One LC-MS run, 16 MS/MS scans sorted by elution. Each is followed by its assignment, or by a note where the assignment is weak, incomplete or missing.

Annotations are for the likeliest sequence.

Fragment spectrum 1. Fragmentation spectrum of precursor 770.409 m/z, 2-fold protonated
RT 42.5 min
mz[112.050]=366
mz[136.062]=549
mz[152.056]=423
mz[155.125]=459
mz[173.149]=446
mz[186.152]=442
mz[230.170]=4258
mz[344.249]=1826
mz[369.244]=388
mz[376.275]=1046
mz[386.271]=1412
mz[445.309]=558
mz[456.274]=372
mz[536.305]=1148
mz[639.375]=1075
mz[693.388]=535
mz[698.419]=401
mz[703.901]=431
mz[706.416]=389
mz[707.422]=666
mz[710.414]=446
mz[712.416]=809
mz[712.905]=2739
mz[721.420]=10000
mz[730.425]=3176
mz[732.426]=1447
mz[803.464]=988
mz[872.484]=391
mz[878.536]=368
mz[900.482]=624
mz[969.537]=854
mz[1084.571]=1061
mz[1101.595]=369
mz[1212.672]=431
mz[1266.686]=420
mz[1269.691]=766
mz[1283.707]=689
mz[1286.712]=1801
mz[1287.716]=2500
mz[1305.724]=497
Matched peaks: 230.17 = intact tag, 376.28 = y1, 386.27 = b1, 445.31 = a2, 456.27 = b2-NH3, 536.31 = y2, 639.38 = b4-H3PO4, 710.41 = b5-H3PO4, 721.42 = precursor-H3PO4++, 732.43 = y4, 803.46 = y5, 872.48 = y6-H3PO4, 969.54 = y7-H3PO4
Top candidate: (tmt)-RSPS(ph)APVC(cam)K(tmt)
Certainty: 95%
Could also be: n/a
Protein's organism: Homo sapiens

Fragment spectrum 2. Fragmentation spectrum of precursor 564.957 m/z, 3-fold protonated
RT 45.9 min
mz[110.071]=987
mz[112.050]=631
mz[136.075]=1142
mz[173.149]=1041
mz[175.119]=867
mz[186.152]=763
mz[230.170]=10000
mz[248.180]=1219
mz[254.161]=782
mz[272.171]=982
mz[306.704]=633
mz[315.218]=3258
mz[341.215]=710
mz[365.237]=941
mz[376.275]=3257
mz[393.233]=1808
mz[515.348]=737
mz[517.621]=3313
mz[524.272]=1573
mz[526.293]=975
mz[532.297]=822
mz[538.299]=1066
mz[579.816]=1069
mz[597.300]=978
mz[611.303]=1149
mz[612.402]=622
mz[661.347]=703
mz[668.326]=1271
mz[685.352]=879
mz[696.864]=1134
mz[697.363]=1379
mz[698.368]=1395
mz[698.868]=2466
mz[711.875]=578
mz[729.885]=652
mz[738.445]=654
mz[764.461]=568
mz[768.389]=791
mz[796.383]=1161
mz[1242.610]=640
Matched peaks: 136.08 = imm. Y, 230.17 = intact tag, 306.70 = y3-NH3++, 315.22 = y3++, 365.24 = a1, 376.28 = y1, 393.23 = b1, 515.35 = y2-NH3, 524.27 = b2, 532.30 = precursor-H3PO4+++, 611.30 = b3, 612.40 = y3-NH3, 668.33 = b4, 768.39 = a5, 796.38 = b5
Top candidate: (tmt)-YMSGQTS(ph)PRK(tmt)
Certainty: 85%
Could also be: (tmt)-YMSGQT(ph)SPRK(tmt) (10%)
The site of the modification is ambiguous.
Protein's organism: Homo sapiens

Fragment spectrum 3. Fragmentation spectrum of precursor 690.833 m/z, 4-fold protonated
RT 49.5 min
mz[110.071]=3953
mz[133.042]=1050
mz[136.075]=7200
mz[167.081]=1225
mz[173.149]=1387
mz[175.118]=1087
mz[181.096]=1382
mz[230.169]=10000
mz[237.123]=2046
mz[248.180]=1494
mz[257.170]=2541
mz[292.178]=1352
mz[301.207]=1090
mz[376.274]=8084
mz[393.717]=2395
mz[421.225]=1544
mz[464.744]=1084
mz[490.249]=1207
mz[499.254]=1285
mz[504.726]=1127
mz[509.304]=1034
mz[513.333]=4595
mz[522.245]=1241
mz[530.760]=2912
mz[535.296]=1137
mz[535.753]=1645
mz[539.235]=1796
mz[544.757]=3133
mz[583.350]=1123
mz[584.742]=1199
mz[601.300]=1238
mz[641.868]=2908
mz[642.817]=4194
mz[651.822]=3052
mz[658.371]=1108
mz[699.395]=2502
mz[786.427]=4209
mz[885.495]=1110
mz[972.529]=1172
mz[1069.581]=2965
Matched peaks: 110.07 = imm. H, 133.04 = imm. C(cam), 136.08 = imm. Y, 230.17 = intact tag, 257.17 = y2++, 292.18 = b4-H3PO4++, 376.27 = y1, 393.72 = y5++, 421.23 = b7-H3PO4++, 464.74 = b8-H3PO4++, 504.73 = b8-H2O++, 513.33 = y2, 535.30 = y8++, 544.76 = b9-H3PO4++, 583.35 = b4-H3PO4, 584.74 = b9-H2O++, 601.30 = b10-H3PO4++, 651.82 = b11-H3PO4++, 699.40 = y4, 786.43 = y5, 885.50 = y6, 972.53 = y7, 1069.58 = y8
Top candidate: (tmt)-RAGS(ph)SGNSC(cam)ITYQPSVSGEHK(tmt)
Certainty: 90%
Could also be: (tmt)-RAGSS(ph)GNSC(cam)ITYQPSVSGEHK(tmt) (5%)
The site of the modification is ambiguous.
Protein's organism: Homo sapiens

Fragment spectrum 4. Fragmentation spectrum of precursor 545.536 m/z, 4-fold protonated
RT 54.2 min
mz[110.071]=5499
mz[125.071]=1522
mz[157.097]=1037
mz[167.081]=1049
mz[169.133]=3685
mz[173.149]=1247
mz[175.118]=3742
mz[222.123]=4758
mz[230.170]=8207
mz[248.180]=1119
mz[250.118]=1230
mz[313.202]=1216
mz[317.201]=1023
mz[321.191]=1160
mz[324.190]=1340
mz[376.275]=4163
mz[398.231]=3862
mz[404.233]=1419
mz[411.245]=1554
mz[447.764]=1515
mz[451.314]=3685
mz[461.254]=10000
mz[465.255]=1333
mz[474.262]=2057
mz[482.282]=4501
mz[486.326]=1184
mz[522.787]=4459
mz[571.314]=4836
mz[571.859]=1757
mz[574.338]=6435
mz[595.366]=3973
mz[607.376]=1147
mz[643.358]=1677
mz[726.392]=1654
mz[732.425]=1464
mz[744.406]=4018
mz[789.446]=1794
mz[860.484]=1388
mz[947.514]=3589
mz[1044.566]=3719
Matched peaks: 110.07 = imm. H, 175.12 = y1, 230.17 = intact tag, 317.20 = b1, 404.23 = b2, 411.25 = y3, 461.25 = b3, 465.26 = y4-NH3, 474.26 = y9++, 482.28 = y4, 522.79 = y10++, 571.31 = y11++, 574.34 = b4, 595.37 = y5, 643.36 = b5-H2O, 732.43 = y6, 744.41 = b6-H3PO4, 789.45 = y7, 860.48 = y8, 947.51 = y9, 1044.57 = y10
Top candidate: (tmt)-SSGLST(ph)PVPPSAGHLAHVR
Certainty: 70%
Could also be: (tmt)-SSGLS(ph)TPVPPSAGHLAHVR (30%)
The site of the modification is ambiguous.
Protein's organism: Homo sapiens

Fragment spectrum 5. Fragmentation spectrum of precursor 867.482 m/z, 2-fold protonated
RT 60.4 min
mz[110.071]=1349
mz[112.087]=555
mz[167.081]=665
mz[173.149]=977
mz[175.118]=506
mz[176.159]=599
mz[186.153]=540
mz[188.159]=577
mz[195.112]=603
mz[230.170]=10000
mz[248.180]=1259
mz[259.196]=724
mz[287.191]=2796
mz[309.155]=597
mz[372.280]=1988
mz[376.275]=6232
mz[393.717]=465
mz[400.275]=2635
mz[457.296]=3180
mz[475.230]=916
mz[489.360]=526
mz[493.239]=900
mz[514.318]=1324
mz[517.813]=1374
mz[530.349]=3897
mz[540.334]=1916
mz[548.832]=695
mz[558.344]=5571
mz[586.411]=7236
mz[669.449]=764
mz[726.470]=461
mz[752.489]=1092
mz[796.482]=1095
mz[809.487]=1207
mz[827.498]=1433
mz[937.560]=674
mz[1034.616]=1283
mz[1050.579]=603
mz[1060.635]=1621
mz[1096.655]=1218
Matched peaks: 195.11 = int. PP, 230.17 = intact tag, 259.20 = a1, 287.19 = b1, 309.16 = int. PPN, 372.28 = a2, 376.28 = y1, 400.28 = b2, 457.30 = b3, 489.36 = y2, 530.35 = a4, 540.33 = b4-H2O, 558.34 = b4, 586.41 = y3, 669.45 = y4-H3PO4, 1050.58 = b9-H3PO4
Top candidate: (tmt)-GIGTPPNTT(ph)PIK(tmt)
Certainty: 55%
Could also be: (tmt)-GIGT(ph)PPNTTPIK(tmt) (40%)
The site of the modification is ambiguous.
Protein's organism: Homo sapiens

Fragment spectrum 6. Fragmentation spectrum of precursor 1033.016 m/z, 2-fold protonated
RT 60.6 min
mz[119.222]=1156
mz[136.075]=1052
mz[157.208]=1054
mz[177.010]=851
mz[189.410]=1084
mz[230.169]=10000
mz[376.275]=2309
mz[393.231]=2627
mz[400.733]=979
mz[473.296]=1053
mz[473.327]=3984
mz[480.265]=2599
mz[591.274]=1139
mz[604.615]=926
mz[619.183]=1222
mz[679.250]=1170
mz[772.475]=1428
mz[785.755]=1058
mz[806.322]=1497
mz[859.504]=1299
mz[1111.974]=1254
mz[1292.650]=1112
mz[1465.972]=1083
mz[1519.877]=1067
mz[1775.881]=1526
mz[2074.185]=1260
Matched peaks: 136.08 = imm. Y, 230.17 = intact tag, 376.28 = y1, 393.23 = b1, 473.33 = y2, 480.27 = b2, 772.48 = y5, 859.50 = y6
Top candidate: (tmt)-YSPTS(ph)PTYSPTTPK(tmt)
Certainty: 60%
Could also be: (tmt)-YSPT(ph)SPTYSPTTPK(tmt) (25%); (tmt)-YSPTSPTY(ph)SPTTPK(tmt) (5%)
The site of the modification is ambiguous.
Protein's organism: Homo sapiens

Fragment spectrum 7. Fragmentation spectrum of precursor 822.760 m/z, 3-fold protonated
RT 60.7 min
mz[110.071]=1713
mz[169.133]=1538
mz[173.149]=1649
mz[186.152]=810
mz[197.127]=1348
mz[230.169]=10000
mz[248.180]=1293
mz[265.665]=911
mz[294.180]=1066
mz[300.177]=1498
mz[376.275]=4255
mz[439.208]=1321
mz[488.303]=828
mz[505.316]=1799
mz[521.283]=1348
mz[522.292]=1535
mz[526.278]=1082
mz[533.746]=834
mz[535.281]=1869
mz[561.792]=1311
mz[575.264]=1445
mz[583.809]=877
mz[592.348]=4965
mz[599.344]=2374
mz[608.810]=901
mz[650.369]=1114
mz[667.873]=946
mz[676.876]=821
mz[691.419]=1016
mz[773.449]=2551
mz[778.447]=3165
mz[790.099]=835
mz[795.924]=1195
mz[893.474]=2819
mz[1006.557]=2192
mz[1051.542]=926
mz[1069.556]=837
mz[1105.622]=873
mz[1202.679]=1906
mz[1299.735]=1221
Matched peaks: 169.13 = int. PV-CO, 197.13 = int. PV, 230.17 = intact tag, 265.67 = b3++, 294.18 = int. PPV, 300.18 = b4-H3PO4++, 376.28 = y1, 439.21 = b6-H2O++, 505.32 = y2, 522.29 = int. PPVID, 533.75 = b8++, 535.28 = b9-H3PO4++, 575.26 = b9-H2O++, 583.81 = b10-H3PO4++, 592.35 = y3, 599.34 = b4-H3PO4, 650.37 = y10++, 691.42 = y4, 778.45 = y5, 790.10 = precursor-H3PO4+++, 795.92 = b14-H3PO4++, 893.47 = y6, 1006.56 = y7, 1069.56 = b9-H3PO4, 1105.62 = y8, 1202.68 = y9, 1299.74 = y10
Top candidate: (tmt)-SGRS(ph)PTGNTPPVIDSVSEK(tmt)
Certainty: 95%
Could also be: n/a
Protein's organism: Homo sapiens

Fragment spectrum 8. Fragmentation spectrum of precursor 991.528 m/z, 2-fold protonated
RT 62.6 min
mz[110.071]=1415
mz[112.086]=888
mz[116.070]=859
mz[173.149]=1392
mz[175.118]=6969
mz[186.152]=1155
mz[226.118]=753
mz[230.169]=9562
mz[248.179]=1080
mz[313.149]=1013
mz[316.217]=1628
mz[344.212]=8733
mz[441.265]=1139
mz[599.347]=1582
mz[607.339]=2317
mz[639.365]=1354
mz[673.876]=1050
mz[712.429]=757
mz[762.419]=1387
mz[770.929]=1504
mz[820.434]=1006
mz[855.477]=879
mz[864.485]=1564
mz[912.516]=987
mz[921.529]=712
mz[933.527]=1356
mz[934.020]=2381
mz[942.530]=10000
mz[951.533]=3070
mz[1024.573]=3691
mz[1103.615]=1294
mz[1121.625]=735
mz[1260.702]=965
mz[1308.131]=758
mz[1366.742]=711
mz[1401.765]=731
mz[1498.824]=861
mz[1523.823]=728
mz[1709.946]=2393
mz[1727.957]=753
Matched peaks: 112.09 = imm. R-NH3, 175.12 = y1, 230.17 = intact tag, 313.15 = int. PSQ, 316.22 = a1, 344.21 = b1, 441.27 = b2, 599.35 = y5, 607.34 = b4-H3PO4, 639.37 = y11++, 673.88 = y12-H3PO4++, 712.43 = y6, 770.93 = y14-H3PO4++, 855.48 = b14-H3PO4++, 942.53 = precursor-H3PO4++, 1024.57 = y9, 1260.70 = y11-NH3, 1709.95 = b14-H3PO4
Top candidate: (tmt)-NPPS(ph)PRPSQLPVLDR
Certainty: 99%
Could also be: n/a
Protein's organism: Homo sapiens

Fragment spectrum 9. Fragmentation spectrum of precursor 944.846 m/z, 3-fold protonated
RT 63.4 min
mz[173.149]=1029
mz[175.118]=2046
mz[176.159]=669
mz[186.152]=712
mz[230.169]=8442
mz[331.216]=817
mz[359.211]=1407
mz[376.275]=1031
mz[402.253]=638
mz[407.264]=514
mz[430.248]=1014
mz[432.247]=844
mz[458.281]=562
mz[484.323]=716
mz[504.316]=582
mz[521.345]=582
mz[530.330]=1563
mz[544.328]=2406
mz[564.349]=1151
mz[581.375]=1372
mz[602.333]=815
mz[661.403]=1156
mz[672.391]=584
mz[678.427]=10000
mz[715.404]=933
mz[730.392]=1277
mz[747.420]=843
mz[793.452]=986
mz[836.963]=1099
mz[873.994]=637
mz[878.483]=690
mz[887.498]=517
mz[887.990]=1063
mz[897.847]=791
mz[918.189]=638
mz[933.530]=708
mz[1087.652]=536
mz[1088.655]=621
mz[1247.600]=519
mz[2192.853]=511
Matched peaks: 175.12 = y1, 230.17 = intact tag, 331.22 = a1, 359.21 = b1, 402.25 = a2, 407.26 = int. PPLV, 430.25 = b2, 484.32 = y4, 504.32 = int. PPPLV, 544.33 = b6++, 564.35 = y5-NH3, 581.38 = y5, 602.33 = b4, 661.40 = y6-NH3, 678.43 = y6, 715.40 = b10++, 730.39 = b5, 793.45 = b12++, 836.96 = b13++, 878.48 = b14-H2O++, 1087.65 = b6, 1088.66 = b6 13C
Top candidate: (tmt)-EATAQK(tmt)PTGSVGSTVTT(ph)PPPLVR
Certainty: 45%
Could also be: (tmt)-EATAQK(tmt)PTGSVGST(ph)VTTPPPLVR (30%); (tmt)-EATAQK(tmt)PTGSVGSTVT(ph)TPPPLVR (15%); (tmt)-EATAQK(tmt)PTGSVGS(ph)TVTTPPPLVR (5%)
The site of the modification is ambiguous.
Protein's organism: Homo sapiens

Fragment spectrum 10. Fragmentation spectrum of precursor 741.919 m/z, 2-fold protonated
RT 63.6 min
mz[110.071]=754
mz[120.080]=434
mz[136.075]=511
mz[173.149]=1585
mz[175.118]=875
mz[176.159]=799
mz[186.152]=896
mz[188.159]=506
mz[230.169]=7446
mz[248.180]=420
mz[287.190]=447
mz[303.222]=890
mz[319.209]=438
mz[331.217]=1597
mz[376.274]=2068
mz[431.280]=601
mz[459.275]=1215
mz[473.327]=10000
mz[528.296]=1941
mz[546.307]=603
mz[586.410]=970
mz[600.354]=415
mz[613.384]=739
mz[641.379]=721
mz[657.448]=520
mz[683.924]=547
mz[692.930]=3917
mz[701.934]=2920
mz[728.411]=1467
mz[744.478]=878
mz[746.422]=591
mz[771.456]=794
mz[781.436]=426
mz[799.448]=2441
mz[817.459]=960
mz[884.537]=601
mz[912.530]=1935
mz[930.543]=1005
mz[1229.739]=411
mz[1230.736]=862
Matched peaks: 230.17 = intact tag, 303.22 = a1, 331.22 = b1, 376.27 = y1, 431.28 = a2, 459.28 = b2, 473.33 = y2, 528.30 = b3-H3PO4, 586.41 = y3, 641.38 = b4-H3PO4, 657.45 = y4, 692.93 = precursor-H3PO4++, 728.41 = b5-H3PO4, 744.48 = y5, 799.45 = b6-H3PO4, 912.53 = b7-H3PO4
Top candidate: (tmt)-TQS(ph)LSALPK(tmt)
Certainty: 70%
Could also be: (tmt)-TQSLS(ph)ALPK(tmt) (25%)
The site of the modification is ambiguous.
Protein's organism: Homo sapiens

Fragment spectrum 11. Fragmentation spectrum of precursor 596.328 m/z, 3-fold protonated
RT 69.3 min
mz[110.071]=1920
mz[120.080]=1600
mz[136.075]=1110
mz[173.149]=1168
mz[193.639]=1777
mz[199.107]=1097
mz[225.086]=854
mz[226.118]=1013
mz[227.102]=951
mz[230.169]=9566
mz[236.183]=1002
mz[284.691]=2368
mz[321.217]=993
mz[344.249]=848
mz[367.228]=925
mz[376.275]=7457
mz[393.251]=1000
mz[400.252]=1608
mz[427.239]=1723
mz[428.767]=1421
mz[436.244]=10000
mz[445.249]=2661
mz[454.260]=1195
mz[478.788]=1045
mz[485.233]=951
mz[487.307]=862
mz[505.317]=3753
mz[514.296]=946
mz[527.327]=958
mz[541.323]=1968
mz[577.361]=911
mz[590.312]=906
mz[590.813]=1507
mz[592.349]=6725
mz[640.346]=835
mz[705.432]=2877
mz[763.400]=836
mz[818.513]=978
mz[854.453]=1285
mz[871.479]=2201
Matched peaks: 193.64 = b1++, 230.17 = intact tag, 284.69 = b3-H3PO4++, 376.28 = y1, 436.24 = b6-H3PO4++, 485.23 = b6++, 487.31 = y2-H2O, 505.32 = y2, 592.35 = y3, 705.43 = y4, 818.51 = y5, 871.48 = b6-H3PO4
Top candidate: (tmt)-RIS(ph)TSDILSEK(tmt)
Certainty: 90%
Could also be: n/a
Protein's organism: Homo sapiens

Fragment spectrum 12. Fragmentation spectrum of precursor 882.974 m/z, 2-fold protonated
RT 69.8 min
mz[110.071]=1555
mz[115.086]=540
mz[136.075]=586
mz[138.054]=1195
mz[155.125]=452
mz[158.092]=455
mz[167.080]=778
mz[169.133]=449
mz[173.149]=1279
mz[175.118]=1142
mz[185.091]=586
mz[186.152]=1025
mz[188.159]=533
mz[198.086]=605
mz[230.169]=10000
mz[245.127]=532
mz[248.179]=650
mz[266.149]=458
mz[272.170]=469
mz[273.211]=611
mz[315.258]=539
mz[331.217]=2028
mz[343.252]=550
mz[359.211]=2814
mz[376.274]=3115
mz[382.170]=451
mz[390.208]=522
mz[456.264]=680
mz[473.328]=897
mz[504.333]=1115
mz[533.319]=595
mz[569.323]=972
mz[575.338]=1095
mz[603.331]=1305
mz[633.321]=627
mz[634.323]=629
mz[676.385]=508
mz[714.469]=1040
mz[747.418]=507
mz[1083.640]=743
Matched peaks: 230.17 = intact tag, 331.22 = a1, 359.21 = b1, 376.27 = y1, 456.26 = b2, 504.33 = y2, 575.34 = a3, 603.33 = b3, 714.47 = y4
Top candidate: (tmt)-EPFPPSS(ph)PLQK(tmt)
Certainty: 80%
Could also be: (tmt)-EPFPPS(ph)SPLQK(tmt) (20%)
The site of the modification is ambiguous.
Protein's organism: Homo sapiens

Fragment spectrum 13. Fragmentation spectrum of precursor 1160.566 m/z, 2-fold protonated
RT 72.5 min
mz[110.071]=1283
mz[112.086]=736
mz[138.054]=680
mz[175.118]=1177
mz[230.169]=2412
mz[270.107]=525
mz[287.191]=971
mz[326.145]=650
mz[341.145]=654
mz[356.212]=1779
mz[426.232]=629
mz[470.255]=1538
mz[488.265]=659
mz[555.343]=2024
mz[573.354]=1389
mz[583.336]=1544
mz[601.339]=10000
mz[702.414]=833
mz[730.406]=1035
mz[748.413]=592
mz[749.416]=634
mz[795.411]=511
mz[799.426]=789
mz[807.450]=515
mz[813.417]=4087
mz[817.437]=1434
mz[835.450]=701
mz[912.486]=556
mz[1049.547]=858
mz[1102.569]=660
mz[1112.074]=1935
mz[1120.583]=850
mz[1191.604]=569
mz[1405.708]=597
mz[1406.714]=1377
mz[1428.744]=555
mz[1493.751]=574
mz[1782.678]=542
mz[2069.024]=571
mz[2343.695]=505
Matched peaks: 110.07 = imm. H, 112.09 = imm. R-NH3, 175.12 = y1, 230.17 = intact tag, 270.11 = int. PDG, 287.19 = b1, 341.15 = int. PDGA, 356.21 = b2-H3PO4, 470.26 = b4-H3PO4, 583.34 = b5-H3PO4, 601.34 = y6, 730.41 = b6-H3PO4, 795.41 = y8-H2O, 813.42 = y8, 817.44 = b7-H3PO4, 912.49 = y9, 1049.55 = y10, 1102.57 = b10-H3PO4, 1120.58 = y11, 1405.71 = y14
Top candidate: (tmt)-GS(ph)GGLFSPSTAHVPDGALGQR
Certainty: 85%
Could also be: (tmt)-GSGGLFS(ph)PSTAHVPDGALGQR (10%)
The site of the modification is ambiguous.
Protein's organism: Homo sapiens

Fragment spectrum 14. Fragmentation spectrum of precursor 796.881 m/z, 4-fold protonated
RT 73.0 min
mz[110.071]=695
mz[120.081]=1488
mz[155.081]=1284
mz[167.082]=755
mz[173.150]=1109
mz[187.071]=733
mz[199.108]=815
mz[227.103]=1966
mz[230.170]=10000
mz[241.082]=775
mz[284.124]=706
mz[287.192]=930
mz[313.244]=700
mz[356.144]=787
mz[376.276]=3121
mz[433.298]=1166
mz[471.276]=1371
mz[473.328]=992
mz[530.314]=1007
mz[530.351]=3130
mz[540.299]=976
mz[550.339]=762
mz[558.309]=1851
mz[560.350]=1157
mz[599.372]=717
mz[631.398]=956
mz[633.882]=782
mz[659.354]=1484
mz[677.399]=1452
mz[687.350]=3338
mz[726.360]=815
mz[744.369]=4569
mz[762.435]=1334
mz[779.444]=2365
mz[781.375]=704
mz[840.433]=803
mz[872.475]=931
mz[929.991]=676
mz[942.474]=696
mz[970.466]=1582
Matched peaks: 120.08 = imm. F, 155.08 = int. GP, 187.07 = int. EG, 199.11 = int. PE-CO, 227.10 = int. PE, 230.17 = intact tag, 284.12 = int. EGP, 287.19 = b1, 356.14 = int. PEE, 376.28 = y1, 433.30 = y2, 471.28 = b3, 530.31 = a4, 530.35 = y3, 540.30 = b4-H2O, 558.31 = b4, 560.35 = y6-H3PO4++, 599.37 = y4-H3PO4, 633.88 = y7-H3PO4++, 659.35 = a5, 677.40 = y8-H3PO4++, 687.35 = b5, 726.36 = b6-H2O, 744.37 = b6, 762.44 = y5-H3PO4, 779.44 = y10-H3PO4++, 872.48 = y12-H3PO4++, 929.99 = y13-H3PO4++, 942.47 = a8, 970.47 = b8
Top candidate: (tmt)-GPSSEGPEEEDGEGFSFK(tmt)YS(ph)PGK(tmt)
Certainty: 99%
Could also be: n/a
Protein's organism: Homo sapiens

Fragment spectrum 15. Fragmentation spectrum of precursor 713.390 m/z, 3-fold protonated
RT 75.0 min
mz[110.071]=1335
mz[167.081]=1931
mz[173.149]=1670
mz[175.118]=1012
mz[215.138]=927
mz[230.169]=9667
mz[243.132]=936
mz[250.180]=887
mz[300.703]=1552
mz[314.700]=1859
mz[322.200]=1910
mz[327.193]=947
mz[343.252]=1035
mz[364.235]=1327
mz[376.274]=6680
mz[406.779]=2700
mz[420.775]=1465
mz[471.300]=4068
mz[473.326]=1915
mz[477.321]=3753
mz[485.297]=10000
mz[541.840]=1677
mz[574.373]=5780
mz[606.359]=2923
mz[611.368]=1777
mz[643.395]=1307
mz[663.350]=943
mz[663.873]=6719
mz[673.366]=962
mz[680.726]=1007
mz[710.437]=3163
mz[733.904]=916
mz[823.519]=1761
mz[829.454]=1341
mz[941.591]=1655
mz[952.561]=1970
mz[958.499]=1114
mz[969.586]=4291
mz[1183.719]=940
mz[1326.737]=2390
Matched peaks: 215.14 = int. IE-CO, 230.17 = intact tag, 243.13 = int. IE, 250.18 = b2++, 314.70 = b3++, 322.20 = y4-H3PO4++, 343.25 = b1, 364.24 = b4++, 376.27 = y1, 420.78 = b5++, 477.32 = y2, 485.30 = b6++, 541.84 = b7++, 574.37 = y3, 606.36 = b8++, 611.37 = b3-NH3, 643.40 = y4-H3PO4, 663.87 = b9++, 680.73 = precursor-H3PO4+++, 710.44 = b4-NH3, 733.90 = b11-H3PO4++, 823.52 = b5-NH3, 829.45 = y6-H3PO4, 941.59 = a6, 952.56 = b6-NH3, 958.50 = y7-H3PO4, 969.59 = b6, 1326.74 = b9
Top candidate: (tmt)-LREVIEIEDAS(ph)PTK(tmt)
Certainty: 99%
Could also be: n/a
Protein's organism: Homo sapiens

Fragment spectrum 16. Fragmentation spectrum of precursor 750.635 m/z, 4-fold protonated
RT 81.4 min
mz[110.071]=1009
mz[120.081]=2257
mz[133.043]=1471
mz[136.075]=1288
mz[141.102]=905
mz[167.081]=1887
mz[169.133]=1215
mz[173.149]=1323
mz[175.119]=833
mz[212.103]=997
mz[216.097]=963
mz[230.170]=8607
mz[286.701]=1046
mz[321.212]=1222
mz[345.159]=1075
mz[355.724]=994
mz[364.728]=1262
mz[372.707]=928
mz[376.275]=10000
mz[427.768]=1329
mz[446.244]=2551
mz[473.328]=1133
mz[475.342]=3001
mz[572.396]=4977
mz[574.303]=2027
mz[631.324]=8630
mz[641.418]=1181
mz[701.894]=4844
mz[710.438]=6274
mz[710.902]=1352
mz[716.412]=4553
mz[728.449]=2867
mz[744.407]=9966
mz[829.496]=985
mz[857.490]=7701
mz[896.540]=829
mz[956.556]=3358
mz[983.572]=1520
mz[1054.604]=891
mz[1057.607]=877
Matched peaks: 133.04 = imm. C(cam), 216.10 = int. TN, 230.17 = intact tag, 286.70 = y3++, 321.21 = y4-H3PO4++, 345.16 = int. C(cam)AL, 364.73 = y5-H3PO4++, 376.28 = y1, 446.24 = b2, 475.34 = y2, 572.40 = y3, 574.30 = b3, 631.32 = b4, 641.42 = y4-H3PO4, 716.41 = a5, 728.45 = y5-H3PO4, 744.41 = b5, 829.50 = a6, 857.49 = b6, 956.56 = b7, 1057.61 = b8
Top candidate: (tmt)-TDQGILVTNQDAC(cam)ALASSVSS(ph)PVK(tmt)
Certainty: 99%
Could also be: n/a
Protein's organism: Homo sapiens

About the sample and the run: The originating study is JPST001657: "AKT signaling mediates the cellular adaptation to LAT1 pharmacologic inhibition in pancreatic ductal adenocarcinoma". The specimen is from Homo sapiens. The study asks how pancreatic cancer cells adapt to pharmacologic inhibition of the amino acid transporter LAT1. MIA PaCa-2 cells were treated with the LAT1 inhibitor JPH203, and a second experiment combined it with the AKT inhibitor MK-2206. Each experiment is one TMT-multiplexed set: the phosphoproteomics set was enriched by IMAC and run as several fractions, and the combination set was run as two runs. The digest was prepared with trypsin. Mass spectrometer used: Q Exactive.